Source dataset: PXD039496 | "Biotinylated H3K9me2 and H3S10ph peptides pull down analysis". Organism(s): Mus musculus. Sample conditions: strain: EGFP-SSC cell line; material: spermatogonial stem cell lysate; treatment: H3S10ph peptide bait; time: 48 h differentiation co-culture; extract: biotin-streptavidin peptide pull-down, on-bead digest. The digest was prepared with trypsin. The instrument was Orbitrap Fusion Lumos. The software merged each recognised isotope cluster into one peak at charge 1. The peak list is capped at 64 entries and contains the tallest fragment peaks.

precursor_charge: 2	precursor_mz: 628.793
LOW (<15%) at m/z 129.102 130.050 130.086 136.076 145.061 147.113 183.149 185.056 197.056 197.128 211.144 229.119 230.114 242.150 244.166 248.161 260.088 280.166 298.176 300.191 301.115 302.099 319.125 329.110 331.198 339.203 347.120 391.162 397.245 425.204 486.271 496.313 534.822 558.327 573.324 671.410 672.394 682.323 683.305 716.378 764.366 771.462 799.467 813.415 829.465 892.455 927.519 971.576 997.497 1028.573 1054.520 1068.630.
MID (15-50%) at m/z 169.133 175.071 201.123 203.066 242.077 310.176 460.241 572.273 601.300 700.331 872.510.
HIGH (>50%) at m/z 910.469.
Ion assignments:
* 147.113 = y1+
* 310.176 = y2+
* 425.204 = y3+
* 572.273 = y4+
* 700.331 = y5+
* 813.415 = y6+
* 910.469 = y7+
* 997.497 = y8+
* 1054.520 = y9+
* 203.066 = b2+
* 260.088 = b3+
* 347.120 = b4+
* 129.102 = y1-H2O+
* 130.086 = y1-NH3+
* 682.323 = y5-H2O+
* 683.305 = y5-NH3+
* 892.455 = y7-H2O+
* 185.056 = b2-H2O+
* 242.077 = b3-H2O+
* 329.110 = b4-H2O+
* 175.071 = a2+
* 319.125 = a4+
* 145.061 = int SG
* 183.149 = int PL-CO
* 211.144 = int PL
* 242.150 = int LQ
* 280.166 = int SPL-H2O
* 298.176 = int SPL
* 339.203 = int PLQ
* 391.162 = int QFD
* 486.271 = int PLQF
* 601.300 = int PLQFD
* 764.366 = int PLQFDY
* 136.076 = imm. Y
What it could be:
1. DSGSPLQFDYK | secure, 99%
Formula: C56H81N13O20
Calculated monoisotopic mass: 1255.5721 Da
Bond coverage: 9 of 10
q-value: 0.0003
Source protein: Ribosomal RNA processing protein 1 homolog B (Rrp1b, Q91YK2)
Residues: 284-294
Species: Mus musculus
Residues whose order the peaks leave open: D1-S2